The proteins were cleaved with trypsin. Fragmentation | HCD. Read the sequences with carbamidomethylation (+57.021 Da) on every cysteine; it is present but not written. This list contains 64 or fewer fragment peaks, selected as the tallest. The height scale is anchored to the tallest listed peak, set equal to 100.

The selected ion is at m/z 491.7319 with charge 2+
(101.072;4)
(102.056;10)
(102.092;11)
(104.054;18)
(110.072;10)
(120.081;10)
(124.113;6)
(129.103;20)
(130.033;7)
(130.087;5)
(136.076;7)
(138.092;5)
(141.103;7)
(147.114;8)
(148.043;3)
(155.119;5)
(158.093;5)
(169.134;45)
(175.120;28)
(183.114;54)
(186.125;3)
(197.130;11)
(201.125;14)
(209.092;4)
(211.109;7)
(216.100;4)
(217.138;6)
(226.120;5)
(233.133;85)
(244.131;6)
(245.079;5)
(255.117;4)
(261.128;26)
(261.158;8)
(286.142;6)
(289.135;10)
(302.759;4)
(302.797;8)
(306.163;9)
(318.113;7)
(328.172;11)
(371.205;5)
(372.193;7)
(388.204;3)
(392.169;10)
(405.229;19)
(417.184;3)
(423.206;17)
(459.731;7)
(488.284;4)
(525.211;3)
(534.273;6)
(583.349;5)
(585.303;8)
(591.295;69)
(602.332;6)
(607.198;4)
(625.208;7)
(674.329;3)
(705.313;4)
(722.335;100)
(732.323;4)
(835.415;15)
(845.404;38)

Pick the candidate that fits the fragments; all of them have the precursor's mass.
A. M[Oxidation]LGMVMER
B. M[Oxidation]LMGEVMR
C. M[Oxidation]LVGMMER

Candidate B: M[Oxidation]LMGEVMR.

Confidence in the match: 0.99
Fragment matches: {"722.34": "y(6)+", "233.13": "a(2)+", "591.30": "y(5)+", "175.12": "y(1)+", "261.13": "b(2)+", "405.23": "y(3)+", "104.05": "M immonium", "835.42": "y(7)+", "197.13": "b(2)-CH4SO+", "328.17": "b(3)-CH4SO+", "392.17": "b(3)+", "102.06": "E immonium", "289.14": "y(2)-NH3+", "306.16": "y(2)+", "318.11": "int MGE", "459.73": "precursor-CH4SO++", "286.14": "int GEV", "534.27": "y(4)+", "158.09": "y(1)-NH3+", "705.31": "y(6)-NH3+", "417.18": "int MGEV", "388.20": "y(3)-NH3+"}